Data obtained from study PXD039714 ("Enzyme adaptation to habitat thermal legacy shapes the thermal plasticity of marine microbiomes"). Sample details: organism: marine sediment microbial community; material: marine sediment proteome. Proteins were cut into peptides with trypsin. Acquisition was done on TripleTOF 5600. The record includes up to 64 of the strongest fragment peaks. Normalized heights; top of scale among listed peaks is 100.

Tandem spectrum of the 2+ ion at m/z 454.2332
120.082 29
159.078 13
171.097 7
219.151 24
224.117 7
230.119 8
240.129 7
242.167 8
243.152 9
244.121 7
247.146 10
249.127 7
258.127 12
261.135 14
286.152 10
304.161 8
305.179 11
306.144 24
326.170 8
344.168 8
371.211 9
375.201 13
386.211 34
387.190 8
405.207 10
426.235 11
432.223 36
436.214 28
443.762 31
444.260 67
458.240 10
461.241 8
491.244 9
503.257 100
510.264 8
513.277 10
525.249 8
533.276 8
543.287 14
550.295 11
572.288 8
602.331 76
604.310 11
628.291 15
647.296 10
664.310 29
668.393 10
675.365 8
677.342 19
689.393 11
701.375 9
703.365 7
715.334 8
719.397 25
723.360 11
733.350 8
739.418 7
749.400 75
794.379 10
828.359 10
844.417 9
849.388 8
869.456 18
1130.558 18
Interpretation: SAFVAQER - 99%
Molecular formula: C39H62N12O13; Theoretical neutral mass: 906.4559 Da; Intensity explained: 40%; Backbone bonds with an ion: 6 of 7; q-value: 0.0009; Stretches of unproven order: S1-A2
Fragment annotation: 304.16: y2; 432.22: y3; 503.26: y4; 602.33: y5; 749.40: y6; 375.20: y6 2+; 159.08: b2; 306.14: b3; 405.21: b4; 604.31: b6; 733.35: b7; 286.15: y2-H2O; 458.24: b5-H2O; 715.33: b7-H2O; 120.08: Imm-F